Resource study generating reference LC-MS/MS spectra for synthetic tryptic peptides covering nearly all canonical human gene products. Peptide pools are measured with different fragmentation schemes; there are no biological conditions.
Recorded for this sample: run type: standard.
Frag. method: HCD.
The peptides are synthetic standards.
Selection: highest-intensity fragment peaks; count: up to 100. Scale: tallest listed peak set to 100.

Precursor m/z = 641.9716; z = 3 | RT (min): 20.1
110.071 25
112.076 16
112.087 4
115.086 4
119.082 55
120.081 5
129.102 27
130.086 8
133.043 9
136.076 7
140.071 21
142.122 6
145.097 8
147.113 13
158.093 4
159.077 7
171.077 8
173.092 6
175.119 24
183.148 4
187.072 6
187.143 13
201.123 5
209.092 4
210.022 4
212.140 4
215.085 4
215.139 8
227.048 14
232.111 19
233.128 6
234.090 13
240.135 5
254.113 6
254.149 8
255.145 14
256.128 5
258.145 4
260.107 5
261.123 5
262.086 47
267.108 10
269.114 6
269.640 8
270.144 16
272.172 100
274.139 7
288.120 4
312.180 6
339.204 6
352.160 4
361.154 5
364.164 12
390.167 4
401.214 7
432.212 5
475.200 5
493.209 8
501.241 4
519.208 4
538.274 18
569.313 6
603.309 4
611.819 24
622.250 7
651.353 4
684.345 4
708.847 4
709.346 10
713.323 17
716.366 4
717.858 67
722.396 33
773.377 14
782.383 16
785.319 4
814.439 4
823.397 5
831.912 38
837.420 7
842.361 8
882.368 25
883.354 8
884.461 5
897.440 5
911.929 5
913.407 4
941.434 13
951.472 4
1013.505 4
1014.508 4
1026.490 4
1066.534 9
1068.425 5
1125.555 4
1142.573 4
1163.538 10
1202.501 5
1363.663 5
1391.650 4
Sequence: TC[+57.0215]VEPDRTQDAIHEPR
Match probability: 0.99
Elemental formula: C78H126N26O29S
Calculated mass: 1922.8905 Da
Mass error: +1.3 ppm
Intensity explained: 55%
Annotated peaks:
y1	175.119
y2	272.172
y3	401.214
y4	538.274
y4(2+)	269.640
y5	651.353
y6	722.396
y7	837.420
y9	1066.534
y10(2+)	611.819
y12(2+)	717.858
y13(2+)	782.383
y14(2+)	831.912
y15(2+)	911.929
b2	262.086
b3	361.154
b10	1202.501
y1-17	158.093
y2-17	255.145
y4-17(2+)	261.123
y10-17(2+)	603.309
y12-18(2+)	708.847
y12-17(2+)	709.346
y13-18(2+)	773.377
y14-17(2+)	823.397
a2	234.090
internal DA-28	159.077
internal DA	187.072
internal C[+57.0215]V-28	232.111
internal C[+57.0215]V	260.107
internal HE	267.108
internal HEP	364.164
internal DRTQ	501.241
internal PDRTQD	713.323
imm. H	110.071
imm. R-17	112.087
imm. C(cam)	133.043